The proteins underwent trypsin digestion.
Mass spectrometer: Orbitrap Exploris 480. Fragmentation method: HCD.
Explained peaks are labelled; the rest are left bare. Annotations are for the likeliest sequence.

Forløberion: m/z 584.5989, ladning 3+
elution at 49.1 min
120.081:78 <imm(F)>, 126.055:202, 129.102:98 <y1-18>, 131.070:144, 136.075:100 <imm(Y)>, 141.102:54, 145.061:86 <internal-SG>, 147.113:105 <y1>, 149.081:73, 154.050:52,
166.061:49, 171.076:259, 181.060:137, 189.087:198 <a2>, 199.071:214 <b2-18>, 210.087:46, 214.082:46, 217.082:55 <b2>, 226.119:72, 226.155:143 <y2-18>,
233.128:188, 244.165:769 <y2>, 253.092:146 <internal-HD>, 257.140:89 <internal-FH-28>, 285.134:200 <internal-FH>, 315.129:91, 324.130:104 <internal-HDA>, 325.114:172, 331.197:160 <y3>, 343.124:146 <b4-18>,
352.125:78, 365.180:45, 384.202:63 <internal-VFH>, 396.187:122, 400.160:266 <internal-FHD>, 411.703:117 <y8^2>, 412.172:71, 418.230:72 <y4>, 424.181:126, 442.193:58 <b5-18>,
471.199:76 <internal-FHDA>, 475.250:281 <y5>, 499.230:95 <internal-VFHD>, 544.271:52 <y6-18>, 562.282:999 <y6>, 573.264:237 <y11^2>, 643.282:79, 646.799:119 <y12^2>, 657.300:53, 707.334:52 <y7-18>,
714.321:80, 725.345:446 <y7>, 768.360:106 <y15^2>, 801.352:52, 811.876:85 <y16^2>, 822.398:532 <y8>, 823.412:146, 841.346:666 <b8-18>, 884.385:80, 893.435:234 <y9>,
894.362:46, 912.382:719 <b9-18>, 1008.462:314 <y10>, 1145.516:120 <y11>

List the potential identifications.
ESGSVFHDAPYSGSSPK [99%]

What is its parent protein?
S-acyltransferase (AXG93_2139s1350, A0A176WMR1), residues 825 to 841; number of other genes with the same peptide: 1.

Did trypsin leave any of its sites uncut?
None were missed.

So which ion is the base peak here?
Identity of m/z 562.282: y6 - the last 6 residues (SGSSPK), charge 1+.